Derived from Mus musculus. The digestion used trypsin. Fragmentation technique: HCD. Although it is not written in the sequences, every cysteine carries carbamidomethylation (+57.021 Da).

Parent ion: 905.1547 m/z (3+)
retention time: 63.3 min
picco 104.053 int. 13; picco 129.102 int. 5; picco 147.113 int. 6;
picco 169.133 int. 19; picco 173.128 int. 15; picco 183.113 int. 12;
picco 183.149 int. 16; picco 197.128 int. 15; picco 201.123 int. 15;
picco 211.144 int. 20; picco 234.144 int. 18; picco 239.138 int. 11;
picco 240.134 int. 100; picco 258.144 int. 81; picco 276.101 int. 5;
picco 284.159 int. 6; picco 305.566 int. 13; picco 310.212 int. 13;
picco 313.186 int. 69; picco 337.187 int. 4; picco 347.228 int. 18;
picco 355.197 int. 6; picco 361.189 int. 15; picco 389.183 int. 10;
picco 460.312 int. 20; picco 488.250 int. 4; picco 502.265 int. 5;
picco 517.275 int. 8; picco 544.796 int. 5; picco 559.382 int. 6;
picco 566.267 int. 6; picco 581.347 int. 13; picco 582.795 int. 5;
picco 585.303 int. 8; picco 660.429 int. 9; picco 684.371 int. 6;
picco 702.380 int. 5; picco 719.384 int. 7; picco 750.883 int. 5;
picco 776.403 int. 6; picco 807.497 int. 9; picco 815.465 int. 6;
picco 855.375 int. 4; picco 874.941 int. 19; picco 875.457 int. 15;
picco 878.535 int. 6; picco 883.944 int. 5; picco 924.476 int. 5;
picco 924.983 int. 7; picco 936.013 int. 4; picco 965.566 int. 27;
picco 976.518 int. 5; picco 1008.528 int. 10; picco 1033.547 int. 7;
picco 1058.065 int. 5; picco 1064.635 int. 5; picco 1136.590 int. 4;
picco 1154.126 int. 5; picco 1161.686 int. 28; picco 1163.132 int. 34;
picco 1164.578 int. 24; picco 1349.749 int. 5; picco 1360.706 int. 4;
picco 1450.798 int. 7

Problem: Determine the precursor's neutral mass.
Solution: Evaluating 3 × (m/z − 1.00728) gives 2712.442 Da.

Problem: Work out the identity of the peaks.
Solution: Imm-M at 104.053 | y1-H2O at 129.102 | y1 at 147.113 | int(PV-CO) at 169.133 | a2 at 173.128 | b2-H2O at 183.113 | int(PL-CO) at 183.149 | int(PV) at 197.128 | b2 at 201.123 | int(PL) at 211.144 | y2 at 234.144 | b3-H2O at 240.134 | b3 at 258.144 | int(SGM) at 276.101 | int(PVS) at 284.159 | int(PLV) at 310.212 | y3 at 347.228 | int(PVSA) at 355.197 | a4 at 361.189 | b4 at 389.183 | y4 at 460.312 | int(PVSAF) at 502.265 | y5 at 559.382 | y11^2 at 581.347 | b12^2 at 582.795 | y6 at 660.429 | y7 at 807.497 | b18^2 at 874.941 | b18^2 13C at 875.457 | y8 at 878.535 | y9 at 965.566 | y20^2 at 1008.528 | y21^2 at 1058.065 | y10 at 1064.635 | a12 at 1136.590 | y23-H2O^2 at 1154.126 | y11 at 1161.686 | y23^2 at 1163.132 | b12 at 1164.578 | y13 at 1349.749 | y14 at 1450.798

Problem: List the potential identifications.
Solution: LSGMPLVSANHGVTGMPVSAFTVILSK - very high, 99%